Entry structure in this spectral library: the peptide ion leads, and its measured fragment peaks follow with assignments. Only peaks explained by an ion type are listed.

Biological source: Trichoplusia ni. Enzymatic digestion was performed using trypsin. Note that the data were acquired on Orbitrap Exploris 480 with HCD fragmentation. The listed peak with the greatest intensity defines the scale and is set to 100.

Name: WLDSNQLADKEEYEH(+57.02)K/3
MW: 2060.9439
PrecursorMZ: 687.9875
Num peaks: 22
129.102 14 y1-18
147.113 10 y1
159.092 100 W immonium
272.175 79 a2
300.171 8 b2
341.193 28 y2
445.168 14 int(DSNQ)
510.244 10 y7(2+)
633.300 13 y4
659.817 13 y10(2+)
682.314 9 prec-17(3+)
762.344 13 y5
824.384 33 y13(2+)
872.897 19 y14-18(2+)
881.898 81 y14(2+)
891.387 25 y6
929.436 13 y15-18(2+)
938.438 50 y15(2+)
1019.478 13 y7
1134.506 23 y8
1205.542 41 y9
1318.633 13 y10
Probability: 90%

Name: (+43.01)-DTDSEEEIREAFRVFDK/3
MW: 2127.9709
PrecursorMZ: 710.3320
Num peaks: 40
120.081 4 F immonium
129.102 7 y1-18
130.086 9 y1-17
131.045 37 a1
147.113 10 y1
159.040 40 b1
189.087 28 int(TD-28)
199.071 19 int(TD-18)
217.081 25 int(TD)
242.077 9 b2-18
260.087 9 b2
262.139 3 y2
314.098 11 int(DSE-18)
332.108 4 int(DSE)
357.104 8 b3-18
584.317 6 y9(2+)
585.628 6 y14(3+)
623.970 3 y15(3+)
640.858 16 y10(2+)
657.653 7 y16(3+)
704.656 5 prec-17(3+)
705.382 13 y11(2+)
760.896 6 y12-18(2+)
761.381 11 y12-17(2+)
769.901 32 y12(2+)
825.417 8 y13-18(2+)
825.916 10 y13-17(2+)
834.422 36 y13(2+)
868.933 10 y14-18(2+)
869.431 15 y14-17(2+)
877.938 100 y14(2+)
926.446 14 y15-18(2+)
926.944 22 y15-17(2+)
935.451 91 y15(2+)
976.970 8 y16-18(2+)
977.469 11 y16-17(2+)
983.425 4 b16-17(2+)
985.975 44 y16(2+)
991.945 5 b16(2+)
1011.523 3 y8
Probability: 85%

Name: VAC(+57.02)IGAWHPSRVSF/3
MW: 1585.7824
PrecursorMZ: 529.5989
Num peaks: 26
120.081 7 F immonium
133.043 28 C(cam) immonium
143.118 36 a2
159.092 12 W immonium
171.113 23 b2
204.080 3 int(AC(+57.02)-28)
232.075 16 int(AC(+57.02))
324.146 6 int(WH)
331.143 17 b3
341.192 3 int(PSR)
346.691 3 y6(2+)
402.182 10 int(AC(+57.02)IG)
415.220 9 y7(2+)
508.257 3 y8(2+)
572.289 22 b6
595.318 6 y5
628.833 10 y11(2+)
674.364 4 y6-18
692.373 100 y6
708.847 5 y12(2+)
744.366 4 y13(2+)
812.408 4 y7-17
829.430 27 y7
1015.513 10 y8
1086.547 4 y9
1143.568 20 y10
Probability: 99%

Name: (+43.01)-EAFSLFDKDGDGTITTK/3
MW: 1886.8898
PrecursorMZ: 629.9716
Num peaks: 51
120.081 77 F immonium
129.102 39 y1-18
130.086 11 y1-17
145.061 43 a1
147.113 18 y1
173.055 100 b1
173.128 19 int(SL-28)
191.118 6 int(AF-28)
201.123 12 int(SL)
207.113 5 int(FS-28)
217.097 5 int(FS-18)
219.113 6 int(AF)
230.150 4 y2-18
235.106 8 int(FS)
244.092 41 b2
244.129 7 int(DK)
248.160 19 y2
288.135 7 int(AFS-18)
306.145 7 int(AFS)
330.181 7 int(FSL-18)
348.192 3 int(FSL)
349.208 23 y3
391.162 6 b3
460.182 5 b4-18
462.292 6 y4
506.226 4 int(FDKD)
518.270 9 y10(2+)
566.777 4 y11-18(2+)
575.783 12 y11(2+)
620.362 17 y6
640.313 7 y12-18(2+)
649.317 22 y12(2+)
705.857 8 y13(2+)
706.359 12 y13(2+) isotope
735.389 4 y7
740.372 5 y14-18(2+)
740.870 8 y14-18(2+) isotope
749.375 21 y14(2+)
792.411 19 y8
813.902 4 y15-18(2+)
822.907 11 y15(2+)
849.421 3 y16-18(2+)
858.429 8 y16(2+)
858.929 11 y16(2+) isotope
889.425 5 y9-18
907.437 27 y9
1035.529 10 y10
1132.546 4 y11-18
1150.557 16 y11
1279.609 3 y12-18
1297.622 10 y12
Probability: 90%

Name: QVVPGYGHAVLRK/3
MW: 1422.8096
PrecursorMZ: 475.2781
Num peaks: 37
127.086 2 int(PG-28)
129.102 6 y1-18
136.076 10 Y immonium
155.081 10 int(PG)
195.087 3 int(GH)
200.139 27 a2
210.123 16 b2-18
211.108 4 b2-17
228.134 12 b2
303.213 3 y2
309.192 12 b3-18
310.176 2 b3-17
318.144 4 int(PGY)
327.202 3 b3
362.235 11 y6(2+)
366.545 23 y10(3+)
375.166 3 int(PGYG)
390.746 8 y7(2+)
410.708 7 b8-18(2+)
416.297 5 y3
463.267 6 b5-18
469.273 21 prec-18(3+)
472.277 11 y8(2+)
500.788 27 y9(2+)
512.225 6 int(PGYGH)
515.366 14 y4
540.805 8 y10-17(2+)
549.314 100 y10(2+)
583.259 3 int(PGYGHA)
586.403 32 y5
598.848 13 y11(2+)
683.349 9 b7-18
723.463 8 y6
780.483 17 y7
943.548 6 y8
1000.569 13 y9
1097.615 4 y10
Probability: 99%